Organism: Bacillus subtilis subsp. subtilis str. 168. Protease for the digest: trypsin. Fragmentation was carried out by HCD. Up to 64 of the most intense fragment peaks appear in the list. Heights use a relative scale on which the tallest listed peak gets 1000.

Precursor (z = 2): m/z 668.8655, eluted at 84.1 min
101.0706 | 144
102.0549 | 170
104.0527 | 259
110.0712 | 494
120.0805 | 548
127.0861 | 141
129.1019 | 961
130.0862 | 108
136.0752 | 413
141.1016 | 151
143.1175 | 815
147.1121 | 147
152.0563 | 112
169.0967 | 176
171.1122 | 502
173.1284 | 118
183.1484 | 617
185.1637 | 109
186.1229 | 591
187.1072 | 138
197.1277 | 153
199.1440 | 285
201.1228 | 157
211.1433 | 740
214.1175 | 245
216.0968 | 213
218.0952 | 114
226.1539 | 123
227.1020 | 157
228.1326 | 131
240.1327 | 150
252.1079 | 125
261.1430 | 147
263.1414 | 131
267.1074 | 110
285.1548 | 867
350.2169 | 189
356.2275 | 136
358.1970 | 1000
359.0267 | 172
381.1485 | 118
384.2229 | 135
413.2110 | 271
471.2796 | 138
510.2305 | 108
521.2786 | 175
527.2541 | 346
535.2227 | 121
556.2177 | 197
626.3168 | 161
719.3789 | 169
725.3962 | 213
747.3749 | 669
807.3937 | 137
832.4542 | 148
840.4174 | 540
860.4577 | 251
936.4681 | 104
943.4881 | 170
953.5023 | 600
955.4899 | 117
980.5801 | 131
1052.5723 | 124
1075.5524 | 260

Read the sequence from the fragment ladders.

With m/z 668.8655 and charge 2+, the precursor has a neutral mass of 1335.716 Da.

y ions read from the C-terminal end; the starting point is water plus a proton (19.018):
y1 147.1121: +128.0943 = K
y3 413.2110: +266.0989 = a gap, perhaps E + H
y4 527.2541: +114.0431 = N
y5 626.3168: +99.0627 = V
y6 725.3962: +99.0794 = V
y7 840.4174: +115.0212 = D
y8 953.5023: +113.0849 = L/I
y9 1052.5723: +99.0700 = V
Spacing between the final y ion and MH+: 284.15 = a gap, perhaps Q + R

The b series is read from the N-terminus and starts from a proton (1.007):
b2 171.1122: +170.1049 = a gap, perhaps A + V, or G + L/I
b3 285.1548: +114.0426 = N
b4 384.2229: +99.0681 = V

These steps get as far as {170.1049}NVLDVVN{266.0989}K, leaving the gaps open. Any L could be I.

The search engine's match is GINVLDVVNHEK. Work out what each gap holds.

- GI: calculated 170.106, observed 170.1049
- HE: calculated 266.102, observed 266.0989
Whole peptide: calculated 1335.715 Da, measured 1335.716.

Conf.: 99%
Assigned peaks:
102.0549 → immonium E
110.0712 → immonium H
129.1019 → y1-H2O
130.0862 → y1-NH3
143.1175 → a2
147.1121 → y1
171.1122 → b2
285.1548 → b3
356.2275 → a4
381.1485 → int. NHE
384.2229 → b4
413.2110 → y3
510.2305 → y4-NH3
527.2541 → y4
626.3168 → y5
725.3962 → y6
840.4174 → y7
936.4681 → y8-NH3
953.5023 → y8
1052.5723 → y9